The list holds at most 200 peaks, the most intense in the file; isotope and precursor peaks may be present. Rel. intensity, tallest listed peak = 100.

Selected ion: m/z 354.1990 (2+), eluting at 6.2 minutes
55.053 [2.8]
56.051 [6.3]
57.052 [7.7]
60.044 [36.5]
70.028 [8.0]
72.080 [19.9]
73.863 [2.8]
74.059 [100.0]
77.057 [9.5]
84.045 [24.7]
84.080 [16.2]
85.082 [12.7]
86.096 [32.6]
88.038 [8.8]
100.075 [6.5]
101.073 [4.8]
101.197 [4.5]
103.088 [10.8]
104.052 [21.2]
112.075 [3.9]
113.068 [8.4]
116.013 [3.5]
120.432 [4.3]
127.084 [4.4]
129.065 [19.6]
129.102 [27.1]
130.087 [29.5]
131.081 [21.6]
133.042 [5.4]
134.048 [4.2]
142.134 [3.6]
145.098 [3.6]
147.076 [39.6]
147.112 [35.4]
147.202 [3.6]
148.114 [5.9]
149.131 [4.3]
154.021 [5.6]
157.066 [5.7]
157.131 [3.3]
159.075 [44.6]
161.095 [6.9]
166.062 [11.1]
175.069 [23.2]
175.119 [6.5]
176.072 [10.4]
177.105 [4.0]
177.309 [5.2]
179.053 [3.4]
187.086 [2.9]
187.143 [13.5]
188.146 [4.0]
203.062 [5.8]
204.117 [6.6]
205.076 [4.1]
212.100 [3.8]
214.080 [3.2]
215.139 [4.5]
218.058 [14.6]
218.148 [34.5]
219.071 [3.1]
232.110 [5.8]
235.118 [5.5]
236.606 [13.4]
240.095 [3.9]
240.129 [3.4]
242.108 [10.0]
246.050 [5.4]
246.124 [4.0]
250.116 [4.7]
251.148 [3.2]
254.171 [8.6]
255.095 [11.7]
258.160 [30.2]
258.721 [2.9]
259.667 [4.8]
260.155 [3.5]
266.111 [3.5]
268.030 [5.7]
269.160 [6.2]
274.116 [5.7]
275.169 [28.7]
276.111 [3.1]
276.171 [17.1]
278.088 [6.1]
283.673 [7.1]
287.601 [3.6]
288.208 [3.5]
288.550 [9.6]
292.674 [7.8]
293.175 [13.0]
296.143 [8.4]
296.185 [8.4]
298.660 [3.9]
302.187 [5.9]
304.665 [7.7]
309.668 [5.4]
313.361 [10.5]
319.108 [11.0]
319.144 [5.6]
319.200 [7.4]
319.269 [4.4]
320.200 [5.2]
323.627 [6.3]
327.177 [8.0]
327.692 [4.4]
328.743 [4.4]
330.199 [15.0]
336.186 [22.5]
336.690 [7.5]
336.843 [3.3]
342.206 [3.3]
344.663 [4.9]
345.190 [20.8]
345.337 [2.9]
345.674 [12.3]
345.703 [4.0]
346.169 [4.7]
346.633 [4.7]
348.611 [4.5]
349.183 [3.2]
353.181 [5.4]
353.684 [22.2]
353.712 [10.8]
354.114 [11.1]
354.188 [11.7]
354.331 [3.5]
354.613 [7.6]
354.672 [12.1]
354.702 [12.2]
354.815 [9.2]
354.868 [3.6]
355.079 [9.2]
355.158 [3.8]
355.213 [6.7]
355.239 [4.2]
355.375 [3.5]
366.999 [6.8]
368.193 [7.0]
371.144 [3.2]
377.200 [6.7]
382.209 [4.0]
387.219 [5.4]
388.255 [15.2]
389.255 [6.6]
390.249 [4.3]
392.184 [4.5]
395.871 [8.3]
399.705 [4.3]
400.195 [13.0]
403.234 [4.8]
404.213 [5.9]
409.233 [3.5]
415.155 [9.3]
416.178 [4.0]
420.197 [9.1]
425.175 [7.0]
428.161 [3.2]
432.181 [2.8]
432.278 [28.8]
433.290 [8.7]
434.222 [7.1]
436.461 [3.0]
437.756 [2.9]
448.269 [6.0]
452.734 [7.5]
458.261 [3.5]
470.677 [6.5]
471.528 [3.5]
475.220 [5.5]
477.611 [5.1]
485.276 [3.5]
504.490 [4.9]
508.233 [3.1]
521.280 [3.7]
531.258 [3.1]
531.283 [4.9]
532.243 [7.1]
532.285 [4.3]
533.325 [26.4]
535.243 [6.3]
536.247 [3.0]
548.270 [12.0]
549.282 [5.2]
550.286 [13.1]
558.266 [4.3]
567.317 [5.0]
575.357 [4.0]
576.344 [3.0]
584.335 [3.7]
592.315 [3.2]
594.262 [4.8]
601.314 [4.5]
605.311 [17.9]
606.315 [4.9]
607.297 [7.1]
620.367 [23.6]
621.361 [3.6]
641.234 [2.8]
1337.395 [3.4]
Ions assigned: a1 (60.044) | immonium T (74.059) | immonium K-NH3 (84.080) | immonium L/I (86.096) | y1-H2O (129.102) | y1-NH3 (130.087) | a2 (147.076) | y1 (147.112) | y1 iso1 (148.114) | b2 (175.069) | y2 (218.148) | y5-H2O^2 (258.160) | b3 (276.111) | y3 (319.200) | prec-H2O^2 (345.190) | TITA internal (387.219) | y4 (432.278) | y5 (533.325) | y6 (620.367)
Best candidate: SSTITAK [99%]
Mass error: -3.8 ppm
Share of listed intensity explained: 29%
Bond coverage: 6 of 6
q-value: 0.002
Protein: Tenascin (TNC, P24821)
Location: 1876-1882
Order not shown by the fragments: none

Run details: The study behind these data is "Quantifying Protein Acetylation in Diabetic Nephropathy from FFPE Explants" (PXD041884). The sample under study is from Homo sapiens. The sample: material: kidney explant tissue (formalin-fixed paraffin-embedded); clinical group: non-diabetic control. Enzyme: trypsin. The spectra come from 6550 iFunnel Q-TOF LC/MS, and fragmentation was by CID.